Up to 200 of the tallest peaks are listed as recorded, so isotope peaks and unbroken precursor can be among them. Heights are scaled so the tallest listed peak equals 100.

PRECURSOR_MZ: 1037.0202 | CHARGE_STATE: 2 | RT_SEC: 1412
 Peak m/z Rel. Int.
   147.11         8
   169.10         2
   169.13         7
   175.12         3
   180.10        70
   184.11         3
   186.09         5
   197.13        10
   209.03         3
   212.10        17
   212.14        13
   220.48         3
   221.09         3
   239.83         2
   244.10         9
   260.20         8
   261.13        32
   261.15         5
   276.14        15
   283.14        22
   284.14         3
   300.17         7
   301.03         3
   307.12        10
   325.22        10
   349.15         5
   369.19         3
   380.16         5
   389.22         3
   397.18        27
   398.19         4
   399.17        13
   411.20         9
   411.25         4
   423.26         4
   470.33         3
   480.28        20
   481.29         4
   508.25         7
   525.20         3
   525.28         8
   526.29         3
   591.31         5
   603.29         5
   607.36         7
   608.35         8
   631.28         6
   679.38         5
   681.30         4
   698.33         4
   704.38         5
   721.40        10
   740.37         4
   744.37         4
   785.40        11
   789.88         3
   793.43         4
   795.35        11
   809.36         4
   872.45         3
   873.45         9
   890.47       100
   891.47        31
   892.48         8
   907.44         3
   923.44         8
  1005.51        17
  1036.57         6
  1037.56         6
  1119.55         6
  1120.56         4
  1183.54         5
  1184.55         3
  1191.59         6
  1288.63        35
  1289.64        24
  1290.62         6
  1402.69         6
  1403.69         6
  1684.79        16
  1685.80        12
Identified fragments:
147.11	y1
260.20	y2
423.26	y3
480.28	y4
608.35	y5
679.38	y6
793.43	y7
890.47	y8
1005.51	y9
1191.59	y10
1288.63	y11
1402.69	y12
1684.79	y15
261.13	b2
389.22	b3
785.40	b7
1183.54	b10
907.44	b16++
591.31	y5-NH3
873.45	y8-NH3
197.13	b2-CH4SO
325.22	b3-CH4SO
607.36	b6-CH4SO
721.40	b7-CH4SO
184.11	PN-CO internal
186.09	NA internal
212.10	PN internal
221.09	GY internal
276.14	M(ox)K internal
283.14	PNA internal
349.15	QGY internal
397.18	PNAN internal
399.17	PWD internal
411.20	PNAQ internal
631.28	PNAQGY internal
284.14	PNA internal isotope
398.19	PNAN internal isotope
481.29	y4 isotope
891.47	y8 isotope
892.48	y8 2nd isotope
1184.55	b10 isotope
1289.64	y11 isotope
1403.69	y12 isotope
Sequences that fit:
1. LM(ox)KPNANPWDPNAQGYLK (99%)
Calculated mass: 2072.0149 Da
Backbone bonds with an ion: 14 of 17
Species: Nitrospira moscoviensis
Order not shown by the fragments: L1-M2, P4-A6

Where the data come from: Sample organism: Nitrospira moscoviensis. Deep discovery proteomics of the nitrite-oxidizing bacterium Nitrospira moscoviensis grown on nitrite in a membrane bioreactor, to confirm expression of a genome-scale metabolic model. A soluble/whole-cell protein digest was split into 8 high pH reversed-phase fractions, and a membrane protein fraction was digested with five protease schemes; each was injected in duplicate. Conditions of this sample: strain: M-1; genome: NZ_CP011801.1; material: cells; medium: NOB mineral salts medium with nitrite; setting: membrane bioreactor, steady state; extract: membrane protein fraction (DDM solubilised). Cleavage enzyme: trypsin. Recorded on Q Exactive.